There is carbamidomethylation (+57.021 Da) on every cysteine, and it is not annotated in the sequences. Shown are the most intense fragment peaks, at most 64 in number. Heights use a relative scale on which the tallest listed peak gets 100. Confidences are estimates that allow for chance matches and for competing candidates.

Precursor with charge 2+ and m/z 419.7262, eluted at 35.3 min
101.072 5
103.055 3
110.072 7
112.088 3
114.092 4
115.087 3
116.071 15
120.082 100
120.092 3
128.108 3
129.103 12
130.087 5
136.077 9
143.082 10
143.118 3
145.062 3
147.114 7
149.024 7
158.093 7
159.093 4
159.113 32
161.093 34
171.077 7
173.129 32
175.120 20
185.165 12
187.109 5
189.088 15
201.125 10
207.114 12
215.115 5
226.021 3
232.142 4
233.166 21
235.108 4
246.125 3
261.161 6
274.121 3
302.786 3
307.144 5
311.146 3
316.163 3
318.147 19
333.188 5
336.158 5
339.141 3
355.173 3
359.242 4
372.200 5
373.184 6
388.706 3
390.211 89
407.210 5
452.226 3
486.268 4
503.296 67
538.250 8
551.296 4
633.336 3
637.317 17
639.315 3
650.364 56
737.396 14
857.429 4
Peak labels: 175.120 y1, 232.142 y2, 333.188 y3, 390.211 y4, 503.296 y5, 650.364 y6, 737.396 y7, 189.088 b2, 336.158 b3, 158.093 y1-NH3, 215.115 y2-NH3, 316.163 y3-NH3, 372.200 y4-H2O, 373.184 y4-NH3, 486.268 y5-NH3, 633.336 y6-NH3, 171.077 b2-H2O, 318.147 b3-H2O, 161.093 a2, 207.114 internal SF-CO, 233.166 internal FL-CO, 235.108 internal SF, 261.161 internal FL, 112.088 imm. R-NH3, 120.082 imm. F
Match: TSFLGTGR
Probability correct: 0.99
PTMs: none
Theoretical neutral mass: 837.4345 Da
Precursor mass error: +4.0 ppm
Measured neutral mass: 837.438 Da
Residues the ladder does not order: none

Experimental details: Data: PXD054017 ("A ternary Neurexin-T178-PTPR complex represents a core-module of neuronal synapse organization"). The study covers Mus musculus and Rattus norvegicus. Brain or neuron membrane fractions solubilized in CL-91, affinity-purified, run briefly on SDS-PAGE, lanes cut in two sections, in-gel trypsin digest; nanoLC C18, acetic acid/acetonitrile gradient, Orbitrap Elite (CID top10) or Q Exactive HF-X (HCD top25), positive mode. Protease for the digest: trypsin. Fragmented using HCD.